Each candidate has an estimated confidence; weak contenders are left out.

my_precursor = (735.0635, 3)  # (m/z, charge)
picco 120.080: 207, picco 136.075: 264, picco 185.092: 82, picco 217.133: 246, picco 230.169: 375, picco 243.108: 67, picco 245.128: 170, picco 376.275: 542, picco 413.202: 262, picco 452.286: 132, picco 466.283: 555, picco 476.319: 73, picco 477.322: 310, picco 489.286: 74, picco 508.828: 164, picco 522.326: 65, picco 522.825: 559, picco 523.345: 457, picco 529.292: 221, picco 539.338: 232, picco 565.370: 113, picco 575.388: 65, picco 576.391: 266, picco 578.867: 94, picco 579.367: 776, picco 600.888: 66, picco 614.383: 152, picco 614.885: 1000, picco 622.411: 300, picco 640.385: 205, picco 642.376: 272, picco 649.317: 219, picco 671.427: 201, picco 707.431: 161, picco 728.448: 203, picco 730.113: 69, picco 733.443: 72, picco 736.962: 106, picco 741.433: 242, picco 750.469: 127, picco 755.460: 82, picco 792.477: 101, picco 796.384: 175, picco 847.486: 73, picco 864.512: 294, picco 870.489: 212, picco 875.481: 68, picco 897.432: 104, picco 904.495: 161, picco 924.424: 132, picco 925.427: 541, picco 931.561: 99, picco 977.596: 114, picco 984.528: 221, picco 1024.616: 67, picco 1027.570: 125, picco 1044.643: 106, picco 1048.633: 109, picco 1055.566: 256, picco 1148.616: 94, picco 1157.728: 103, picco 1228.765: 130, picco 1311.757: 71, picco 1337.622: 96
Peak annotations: y1 +K(tmt) at 376.275 | y2 +Y at 539.338 | y3 +T at 640.385 | y4 +T at 741.433 | y5 +Y at 904.495 | y7 +PF at 1148.616 | b3 +(tmt)-GQN at 529.292 | b4 +I at 642.376 | b5 +L at 755.460 | b6 +D at 870.489 | b8 +GG at 984.528 | b9 +A at 1055.566 | a4 at 614.383 | a9 at 1027.570 | immonium F at 120.080 | immonium Y at 136.075 | cleaved tag at 230.169
Proposed sequence: (tmt)-GQNILDGGAPFYTTYK(tmt)
How sure: near certain, 99%
Modified residues: a TMT 6/10/11-plex tag on the N-terminus and a TMT 6/10/11-plex tag on K16
Error: -1.8 ppm
Explained intensity: 29%
Cleavages seen: 11 of 15
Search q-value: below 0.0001
Protein: Alpha-methylacyl-CoA racemase (Amacr, O09174)
Position in protein: 208-223
Taxon: Mus musculus
Neutral mass: 2202.169 Da
Another precursor seems to contribute: (tmt)-SK(tmt)QEILAINQVFK(tmt), 3+, precursor 735.79. Ions: y2 at 523.345 | y3 at 622.411 | y4 at 750.469 | y5 at 864.512 | b4 at 931.561 | y6 at 977.596 | b5 at 1044.643 | y7 at 1048.633 | b6 at 1157.728 | b7 at 1228.765

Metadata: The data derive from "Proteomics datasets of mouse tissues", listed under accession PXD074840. Sample from Mus musculus. Conditions of this sample: strain: C57BL/6N; sex: male and female mixed in TMT set. Digest: trypsin. Acquisition: HCD on Orbitrap Exploris 240.